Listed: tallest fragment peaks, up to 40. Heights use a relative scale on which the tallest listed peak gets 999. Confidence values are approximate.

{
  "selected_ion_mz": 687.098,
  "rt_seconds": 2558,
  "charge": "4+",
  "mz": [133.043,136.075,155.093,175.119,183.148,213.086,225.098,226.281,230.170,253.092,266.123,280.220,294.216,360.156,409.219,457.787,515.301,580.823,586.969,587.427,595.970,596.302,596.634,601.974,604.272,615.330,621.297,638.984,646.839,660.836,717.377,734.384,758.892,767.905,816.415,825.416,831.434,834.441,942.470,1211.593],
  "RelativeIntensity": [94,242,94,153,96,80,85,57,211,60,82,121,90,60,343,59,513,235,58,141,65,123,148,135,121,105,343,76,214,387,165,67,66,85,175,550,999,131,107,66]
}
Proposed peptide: [+229.1629]-K[+229.1629]PTEDMC[+57.0215]LTDHQPLPDFSR - almost certain
PTMs: a TMT 6/10/11-plex tag on the N-terminus, a TMT 6/10/11-plex tag on K1 and carbamidomethylation on C7
Calculated mass: 2744.3668 Da
Intensity explained: 80%
Bonds covered: 14 of 18
From protein: Bromodomain adjacent to zinc finger domain protein 2A (BAZ2A, Q9UIF9)
Organism: Homo sapiens
Stretches of unproven order: P2-E4, P15-D16, F17-S18
What each peak is:
mz,ion
133.043,immonium C(cam)
175.119,y1
213.086,internal PD
225.098,internal DH-CO
230.170,whole tag
253.092,internal DH
266.123,internal HQ
294.216,b1(2+)
360.156,internal PDF
409.219,y3
457.787,b4(2+)
515.301,b5(2+)
580.823,b6(2+)
587.427,b1
596.302,b11(3+)
596.634,b11(3+) M+1
604.272,y5-NH3
621.297,y5
638.984,b12(3+)
660.836,b7(2+)
717.377,b8(2+)
734.384,y6
758.892,b9-H2O(2+)
767.905,b9(2+)
816.415,b10-H2O(2+)
825.416,b10(2+)
831.434,y7
942.470,y8-NH3

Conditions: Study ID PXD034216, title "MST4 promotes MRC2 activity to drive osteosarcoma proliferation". The sample was prepared from Homo sapiens. Proteins were proteolysed with trypsin. Fragmentation was carried out by HCD, with Orbitrap Fusion as the instrument.